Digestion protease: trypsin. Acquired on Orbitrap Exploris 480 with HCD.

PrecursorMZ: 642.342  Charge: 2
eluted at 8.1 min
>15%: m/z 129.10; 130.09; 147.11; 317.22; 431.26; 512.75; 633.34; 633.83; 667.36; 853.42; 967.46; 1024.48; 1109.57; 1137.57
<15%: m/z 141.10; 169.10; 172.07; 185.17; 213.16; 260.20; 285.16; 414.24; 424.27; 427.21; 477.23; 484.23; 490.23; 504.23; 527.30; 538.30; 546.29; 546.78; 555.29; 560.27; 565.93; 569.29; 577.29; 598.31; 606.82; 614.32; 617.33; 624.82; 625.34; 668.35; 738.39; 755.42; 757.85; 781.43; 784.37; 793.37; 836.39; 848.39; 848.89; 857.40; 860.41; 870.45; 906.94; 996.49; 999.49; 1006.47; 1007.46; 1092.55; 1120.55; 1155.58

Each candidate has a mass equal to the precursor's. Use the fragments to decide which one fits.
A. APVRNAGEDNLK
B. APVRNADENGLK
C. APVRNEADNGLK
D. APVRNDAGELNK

Answer: C (APVRNEADNGLK).

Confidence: 99%
Peak identities: 147.11 is y1 +K | 260.20 is y2 +L | 317.22 is y3 +G | 431.26 is y4 +N | 546.29 is y5 +D | 617.33 is y6 +A | 860.41 is y8 +NE | 606.82 is y11^2 +PVR | 169.10 is b2 +AP | 424.27 is b4 +VR | 667.36 is b6 +NE | 738.39 is b7 +A | 853.42 is b8 +D | 427.21 is b8^2 | 967.46 is b9 +N | 484.23 is b9^2 | 1024.48 is b10 +G | 512.75 is b10^2 | 1137.57 is b11 +L | 569.29 is b11^2 | 129.10 is y1-H2O | 130.09 is y1-NH3 | 414.24 is y4-NH3 | 999.49 is y9-NH3 | 598.31 is y11-NH3^2 | 836.39 is b8-NH3 | 1006.47 is b10-H2O | 1007.46 is b10-NH3 | 504.23 is b10-NH3^2 | 1120.55 is b11-NH3 | 141.10 is a2 | 996.49 is a10 | 1109.57 is a11 | 633.34 is prec-H2O^2 | 633.83 is prec-NH3^2 | 172.07 is internal NG | 285.16 is internal NGL